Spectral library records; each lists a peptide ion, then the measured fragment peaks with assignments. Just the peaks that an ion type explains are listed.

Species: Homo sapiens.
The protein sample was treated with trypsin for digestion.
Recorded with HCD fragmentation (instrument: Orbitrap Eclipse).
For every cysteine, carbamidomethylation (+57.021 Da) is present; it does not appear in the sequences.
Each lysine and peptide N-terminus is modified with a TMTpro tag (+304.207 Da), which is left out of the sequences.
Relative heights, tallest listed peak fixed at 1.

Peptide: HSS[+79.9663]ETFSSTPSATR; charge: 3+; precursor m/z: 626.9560
```text
110.071;0.06 [imm. H]
120.080;0.26 [imm. F]
158.092;0.04 [y1-NH3]
175.118;0.26 [y1]
185.091;0.05 [internal-PS]
221.640;0.39 [b1 2+]
235.107;0.04 [internal-FS]
238.118;0.07 [internal-PSA-H2O]
256.129;0.05 [internal-PSA]
256.150;0.07 [b2-H2O 2+]
259.139;0.06 [y2-NH3]
265.156;0.12 [b2 2+]
266.147;0.17 [y5 2+]
276.166;0.04 [y2]
299.666;0.23 [b3-H3PO4 2+]
305.214;0.12 [tag ion]
347.203;0.05 [y3]
348.655;0.09 [b3 2+]
357.176;0.06 [internal-TPSA]
364.188;0.31 [b4-H3PO4 2+]
414.278;0.31 [a1]
414.711;0.11 [b5-H3PO4 2+]
434.235;0.16 [y4]
442.272;0.98 [b1]
454.694;0.49 [b5-H2O 2+]
463.700;0.07 [b5 2+]
511.294;0.05 [b2-H2O]
513.276;0.05 [y5-H2O]
514.258;0.22 [y5-NH3]
529.304;0.12 [b2]
531.287;1.00 [y5]
598.326;0.07 [b3-H3PO4]
632.335;0.19 [y6]
719.366;0.45 [y7]
727.368;0.07 [b4-H3PO4]
788.387;0.07 [y8-H2O]
806.398;0.81 [y8]
953.466;0.30 [y9]
1054.513;0.09 [y10]
```
Confidence: 95%